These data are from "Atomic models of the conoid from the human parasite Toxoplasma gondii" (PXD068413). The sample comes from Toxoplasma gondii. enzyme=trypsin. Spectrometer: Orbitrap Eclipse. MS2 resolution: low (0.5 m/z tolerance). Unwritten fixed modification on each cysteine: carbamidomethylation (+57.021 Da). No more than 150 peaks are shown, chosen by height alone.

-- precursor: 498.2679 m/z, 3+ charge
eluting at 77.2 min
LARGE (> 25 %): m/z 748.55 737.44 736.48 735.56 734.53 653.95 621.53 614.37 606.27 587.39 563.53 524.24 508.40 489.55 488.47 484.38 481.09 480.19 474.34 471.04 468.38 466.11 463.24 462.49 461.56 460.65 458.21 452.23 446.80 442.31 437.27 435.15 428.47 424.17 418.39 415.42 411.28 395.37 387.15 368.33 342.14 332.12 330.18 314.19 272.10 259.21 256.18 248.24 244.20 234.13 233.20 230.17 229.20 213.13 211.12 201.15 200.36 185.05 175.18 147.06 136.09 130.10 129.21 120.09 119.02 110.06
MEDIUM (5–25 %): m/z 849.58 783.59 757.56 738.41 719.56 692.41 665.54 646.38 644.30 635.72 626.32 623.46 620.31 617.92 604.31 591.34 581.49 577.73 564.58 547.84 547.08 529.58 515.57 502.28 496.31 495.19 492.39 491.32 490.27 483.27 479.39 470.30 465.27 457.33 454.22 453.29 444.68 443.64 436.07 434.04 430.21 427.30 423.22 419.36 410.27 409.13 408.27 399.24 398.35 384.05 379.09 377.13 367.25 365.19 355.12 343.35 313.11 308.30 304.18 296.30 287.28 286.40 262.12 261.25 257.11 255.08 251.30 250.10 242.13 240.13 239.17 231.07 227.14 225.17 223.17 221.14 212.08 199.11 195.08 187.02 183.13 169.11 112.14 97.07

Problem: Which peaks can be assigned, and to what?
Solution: 147.06 y(1) +K, 248.24 y(2) +T, 395.37 y(3) +F, 508.40 y(4) +I, 621.53 y(5) +L, 736.48 y(6) +D, 849.58 y(7) +I, 230.17 b(2) +QT, 644.30 b(6), 129.21 y(1)-H2O, 120.09 imm F, 737.44 y(6) M+1

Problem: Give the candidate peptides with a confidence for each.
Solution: QTTPTDIDLIFTK
Match probability: 99%

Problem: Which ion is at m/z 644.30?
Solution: You are looking at b(6) at m/z 644.30, which corresponds to the first 6 residues (QTTPTD), charge 1+.

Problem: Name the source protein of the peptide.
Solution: P25-alpha family protein (TGME49_229930, A0A125YYS6), residues 35 to 47.

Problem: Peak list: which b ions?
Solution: b2 and b6.

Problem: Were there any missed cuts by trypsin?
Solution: Zero missed sites.